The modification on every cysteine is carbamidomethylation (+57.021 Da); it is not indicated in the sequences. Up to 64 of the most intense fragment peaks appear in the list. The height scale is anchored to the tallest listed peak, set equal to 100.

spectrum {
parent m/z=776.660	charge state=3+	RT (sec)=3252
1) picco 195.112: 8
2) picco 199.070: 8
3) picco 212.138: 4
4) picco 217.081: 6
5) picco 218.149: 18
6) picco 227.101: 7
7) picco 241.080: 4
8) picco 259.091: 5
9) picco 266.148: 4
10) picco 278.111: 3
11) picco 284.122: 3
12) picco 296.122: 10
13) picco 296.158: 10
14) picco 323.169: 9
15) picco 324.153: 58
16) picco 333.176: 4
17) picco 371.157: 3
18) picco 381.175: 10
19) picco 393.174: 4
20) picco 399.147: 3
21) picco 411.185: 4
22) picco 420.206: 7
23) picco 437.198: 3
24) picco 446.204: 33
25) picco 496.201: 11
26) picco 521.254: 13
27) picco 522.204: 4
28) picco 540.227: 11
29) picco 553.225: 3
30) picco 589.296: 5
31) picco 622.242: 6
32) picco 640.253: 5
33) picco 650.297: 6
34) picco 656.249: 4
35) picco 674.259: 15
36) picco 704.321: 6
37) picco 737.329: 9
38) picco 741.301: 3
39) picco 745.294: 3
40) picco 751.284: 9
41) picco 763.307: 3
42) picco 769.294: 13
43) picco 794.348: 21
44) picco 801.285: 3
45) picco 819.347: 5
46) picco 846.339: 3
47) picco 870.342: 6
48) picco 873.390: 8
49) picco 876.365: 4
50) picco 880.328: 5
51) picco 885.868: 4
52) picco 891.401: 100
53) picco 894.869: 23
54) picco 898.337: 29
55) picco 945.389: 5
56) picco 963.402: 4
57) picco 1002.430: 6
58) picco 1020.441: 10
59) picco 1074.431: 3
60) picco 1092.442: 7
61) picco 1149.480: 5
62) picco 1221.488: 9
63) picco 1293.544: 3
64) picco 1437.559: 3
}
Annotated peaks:
218.149: y2 +AK
333.176: y3 +D
420.206: y4 +S
521.254: y5 +T
650.297: y6 +E
737.329: y7 +S
794.348: y8 +G
891.401: y9 +P
446.204: y9 2+
1020.441: y10 +E
1149.480: y11 +E
1293.544: y13 +GS
846.339: y17 2+
894.869: y18 2+ +P
217.081: b2 +ES
411.185: b4 +PP
540.227: b5 +Q(deam)
1092.442: b11
1437.559: b14 +SEE
873.390: y9-H2O
437.198: y9-H2O 2+
1002.430: y10-H2O
885.868: y18-H2O 2+
199.070: b2-H2O
296.122: b3-H2O
393.174: b4-H2O
1074.431: b11-H2O
195.112: internal PP
227.101: internal PQ(deam)
241.080: internal EE-H2O
259.091: internal EE
266.148: internal PPA
284.122: internal PAD
324.153: internal PPQ(deam)
371.157: internal EPGS
381.175: internal PPAD
399.147: internal PADD
496.201: internal PPADD
553.225: internal PPADDG
589.296: internal PPQ(deam)PPA
Rank 1: ESPPQ(deam)PPADDGSEEPGSETSDAK
Confidence: 98%
Modified residues: deamidation on Q5; Formula: C94H142N24O45; Calculated monoisotopic mass: 2326.9561 Da; Intensity explained: 73%; Observed mass: 2326.958 Da; Order not shown by the fragments: E1-S2, P7-D10, A22-K23

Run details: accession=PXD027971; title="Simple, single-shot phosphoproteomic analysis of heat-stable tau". The study covers Macaca mulatta and Rattus norvegicus. Proteolysis was carried out with trypsin. Spectrometer: Q Exactive.